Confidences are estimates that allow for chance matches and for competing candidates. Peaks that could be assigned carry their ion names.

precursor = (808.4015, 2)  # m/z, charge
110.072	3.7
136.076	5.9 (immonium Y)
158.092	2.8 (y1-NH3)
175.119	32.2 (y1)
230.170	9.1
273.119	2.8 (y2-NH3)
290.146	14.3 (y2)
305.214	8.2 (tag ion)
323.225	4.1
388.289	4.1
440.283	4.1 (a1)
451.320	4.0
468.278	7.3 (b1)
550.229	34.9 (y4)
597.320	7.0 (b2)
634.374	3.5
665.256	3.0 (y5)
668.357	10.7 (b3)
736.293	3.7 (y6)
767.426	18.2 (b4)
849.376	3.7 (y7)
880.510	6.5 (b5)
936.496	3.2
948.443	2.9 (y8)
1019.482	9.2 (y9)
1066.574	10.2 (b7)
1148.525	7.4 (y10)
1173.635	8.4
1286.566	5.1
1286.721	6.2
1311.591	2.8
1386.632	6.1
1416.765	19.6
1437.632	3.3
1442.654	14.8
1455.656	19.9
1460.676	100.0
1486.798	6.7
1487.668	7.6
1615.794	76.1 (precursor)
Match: [+304.2071]-YEAVIADMEDR
Confidence: almost certain, 99%
Error: +0.0 ppm
Matched intensity: 54%
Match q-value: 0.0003
Precursor neutral mass: 1614.788 Da

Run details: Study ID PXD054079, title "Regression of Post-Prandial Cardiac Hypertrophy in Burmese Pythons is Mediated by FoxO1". Sample source (organism): Python bivittatus. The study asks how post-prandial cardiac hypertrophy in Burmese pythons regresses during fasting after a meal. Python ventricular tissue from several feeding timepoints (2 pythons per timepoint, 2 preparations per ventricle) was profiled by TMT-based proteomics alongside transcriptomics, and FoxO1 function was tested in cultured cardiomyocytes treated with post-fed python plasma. Sample conditions: material: heart ventricle tissue; mixed: pooled feeding timepoints (TMT multiplex). enzyme=trypsin. Tandem mass spectra were obtained on Q Exactive HF-X. Charge deconvolution was applied to those fragments whose charge was readable.